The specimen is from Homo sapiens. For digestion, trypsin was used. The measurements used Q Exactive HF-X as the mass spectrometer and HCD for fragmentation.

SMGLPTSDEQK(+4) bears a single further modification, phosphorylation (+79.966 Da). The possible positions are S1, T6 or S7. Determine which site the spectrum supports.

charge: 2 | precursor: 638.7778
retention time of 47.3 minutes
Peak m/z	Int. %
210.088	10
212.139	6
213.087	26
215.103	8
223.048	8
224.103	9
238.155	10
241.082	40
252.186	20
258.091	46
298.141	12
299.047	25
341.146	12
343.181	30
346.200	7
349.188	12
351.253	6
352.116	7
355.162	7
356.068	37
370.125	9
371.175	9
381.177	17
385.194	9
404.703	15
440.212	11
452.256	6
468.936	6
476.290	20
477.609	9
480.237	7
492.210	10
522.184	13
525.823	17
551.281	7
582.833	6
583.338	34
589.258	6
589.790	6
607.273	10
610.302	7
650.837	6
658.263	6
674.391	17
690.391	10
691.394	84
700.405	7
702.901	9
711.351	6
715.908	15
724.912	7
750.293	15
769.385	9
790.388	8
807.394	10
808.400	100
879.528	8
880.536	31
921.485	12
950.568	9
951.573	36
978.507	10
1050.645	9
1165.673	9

Checked against b2 at 299.047, b3 at 356.068 and y7 at 808.400: S1 fits, no fit for T6. Evidence: b2 at 299.047, b3 at 356.068 and y7 at 808.400. Fits S1. Does not fit S7. S(ph)MGLPTSDEQK(+4), with S1 as the site.

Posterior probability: 0.99
Fragment assignments: 808.40 [y7], 258.09 [b3-H3PO4], 356.07 [b3], 299.05 [b2], 404.70 [y7²⁺], 921.49 [y8], 978.51 [y9], 371.18 [b4-H3PO4], 790.39 [y7-H2O], 610.30 [y5], 589.79 [precursor-H3PO4²⁺], 711.35 [y6]